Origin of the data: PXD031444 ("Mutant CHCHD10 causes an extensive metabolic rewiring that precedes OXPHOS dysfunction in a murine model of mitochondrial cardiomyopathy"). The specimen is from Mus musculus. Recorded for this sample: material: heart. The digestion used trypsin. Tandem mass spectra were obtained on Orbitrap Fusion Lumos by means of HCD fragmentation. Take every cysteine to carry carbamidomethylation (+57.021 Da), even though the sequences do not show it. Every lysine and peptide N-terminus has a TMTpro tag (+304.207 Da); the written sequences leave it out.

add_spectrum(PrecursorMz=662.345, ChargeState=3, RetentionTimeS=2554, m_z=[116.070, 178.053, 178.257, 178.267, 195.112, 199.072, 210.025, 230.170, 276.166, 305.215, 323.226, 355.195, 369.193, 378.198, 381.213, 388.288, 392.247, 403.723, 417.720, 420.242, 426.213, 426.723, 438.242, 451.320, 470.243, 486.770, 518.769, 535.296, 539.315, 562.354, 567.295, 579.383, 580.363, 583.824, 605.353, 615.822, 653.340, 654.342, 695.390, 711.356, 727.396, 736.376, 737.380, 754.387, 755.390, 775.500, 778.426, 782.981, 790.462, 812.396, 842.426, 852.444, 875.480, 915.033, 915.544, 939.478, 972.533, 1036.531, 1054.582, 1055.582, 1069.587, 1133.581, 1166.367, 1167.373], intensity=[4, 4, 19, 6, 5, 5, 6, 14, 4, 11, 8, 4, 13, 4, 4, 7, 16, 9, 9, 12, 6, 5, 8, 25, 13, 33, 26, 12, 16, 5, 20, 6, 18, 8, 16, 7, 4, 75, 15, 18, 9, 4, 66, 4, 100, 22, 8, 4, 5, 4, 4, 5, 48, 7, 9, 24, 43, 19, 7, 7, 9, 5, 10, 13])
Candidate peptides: {"SFDTPPPPM[Oxidation]DEK": "confident, 99%"}
Modifications: oxidation on M9
Calculated monoisotopic mass: 1984.0109 Da
Cleavages seen: 11 of 11
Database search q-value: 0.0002
From protein: Phosphoglycerate mutase 2 (Pgam2, O70250)
Protein's organism: Mus musculus
Stretches of unproven order: none
Ions assigned: 195.112 is int PP; 305.215 is cleaved tag; 392.247 is b1; 438.242 is y5-CH4SO^2+; 451.320 is y1; 470.243 is y5^2+; 486.770 is y6-CH4SO^2+; 518.769 is y6^2+; 535.296 is y7-CH4SO^2+; 539.315 is b2; 562.354 is y2-H2O; 567.295 is y7^2+; 580.363 is y2; 583.824 is y8-CH4SO^2+; 615.822 is y8^2+; 654.342 is b3; 695.390 is y3; 727.396 is a4; 737.380 is b4-H2O; 755.390 is b4; 778.426 is y4-CH4SO; 842.426 is y4; 852.444 is b5; 875.480 is y5-CH4SO; 939.478 is y5; 972.533 is y6-CH4SO; 1036.531 is y6; 1069.587 is y7-CH4SO; 1133.581 is y7